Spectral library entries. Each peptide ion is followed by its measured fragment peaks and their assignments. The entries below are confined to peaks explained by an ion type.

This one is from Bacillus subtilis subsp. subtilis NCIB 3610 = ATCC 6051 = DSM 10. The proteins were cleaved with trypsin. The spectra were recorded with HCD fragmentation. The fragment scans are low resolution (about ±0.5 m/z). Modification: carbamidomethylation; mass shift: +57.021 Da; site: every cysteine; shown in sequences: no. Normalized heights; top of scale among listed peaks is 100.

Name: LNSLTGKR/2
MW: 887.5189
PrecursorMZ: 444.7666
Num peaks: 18
211.05 17 b2-NH3
228.14 33 b2
287.09 6 a3
297.20 15 b3-H2O
303.23 14 y2
315.20 19 b3
331.48 15 y6++
343.15 6 y3-NH3
360.19 25 y3
388.32 41 y7++
461.27 54 y4
462.19 10 y4 isotope
529.20 30 b5
530.28 5 b5 isotope
661.29 100 y6
662.26 21 y6 isotope
775.31 49 y7
776.37 10 y7 isotope
Confidence in the match: firm, 99%

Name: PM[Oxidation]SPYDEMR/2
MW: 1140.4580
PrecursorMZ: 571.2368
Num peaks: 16
245.19 66 b2
304.28 7 a3
306.27 34 y2
332.15 20 b3
405.77 19 y6++
435.13 29 y3
436.13 8 y3 isotope
550.17 15 y4
713.26 17 y5
810.28 72 y6
811.26 22 y6 isotope
879.29 12 y7-H2O
897.32 100 y7
898.30 31 y7 isotope
1044.33 15 y8
1045.37 7 y8 isotope
Confidence in the match: firm, 99%